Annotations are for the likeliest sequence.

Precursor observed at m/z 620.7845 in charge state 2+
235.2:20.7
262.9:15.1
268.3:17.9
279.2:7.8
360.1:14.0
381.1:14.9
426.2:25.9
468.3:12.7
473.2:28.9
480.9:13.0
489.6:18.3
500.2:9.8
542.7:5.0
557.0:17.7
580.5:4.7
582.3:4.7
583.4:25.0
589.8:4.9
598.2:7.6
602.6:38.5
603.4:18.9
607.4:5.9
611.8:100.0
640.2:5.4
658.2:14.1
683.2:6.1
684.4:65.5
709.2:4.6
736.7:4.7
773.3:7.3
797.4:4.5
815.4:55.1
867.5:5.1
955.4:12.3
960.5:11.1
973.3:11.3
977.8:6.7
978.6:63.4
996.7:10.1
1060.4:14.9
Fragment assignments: 268.3 (y2), 381.1 (y3), 468.3 (y4), 583.4 (y5), 684.4 (y6), 815.4 (y7), 978.6 (y8), 262.9 (b2), 426.2 (b3), 557.0 (b4), 658.2 (b5), 773.3 (b6), 973.3 (b8), 1060.4 (b9), 797.4 (y7-H2O), 960.5 (y8-H2O), 480.9 (y8-H2O(2+)), 640.2 (b5-H2O), 955.4 (b8-H2O), 235.2 (a2), 611.8 (prec-H2O(2+))
Suggested sequence: DFYMTDSISR[+6.0201]
Assignment confidence: very strong
Modified residues: a heavy SILAC label on R10; Molecular formula: C47[13C]6H79N13O19S; Explained intensity: 72%; Bond coverage: 8 of 9; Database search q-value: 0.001; Measured neutral mass: 1239.554 Da; Order not fixed by the main ion series: D1-F2

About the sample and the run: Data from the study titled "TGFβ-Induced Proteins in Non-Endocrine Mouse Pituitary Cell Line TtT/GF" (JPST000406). Biological source: Mus musculus. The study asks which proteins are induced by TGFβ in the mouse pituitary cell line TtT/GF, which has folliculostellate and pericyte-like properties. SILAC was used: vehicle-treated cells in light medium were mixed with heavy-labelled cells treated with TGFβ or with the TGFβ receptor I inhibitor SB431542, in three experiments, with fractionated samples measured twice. Conditions of this sample: strain: TtT/GF; material: cultured cells; silac mix: vehicle (light) and SB431542 TGFβ receptor I inhibitor (heavy); fraction: fraction 1. Protease used: trypsin. Acquisition was done on LTQ Orbitrap. Fragment masses are of low resolution, good to about 0.5 m/z.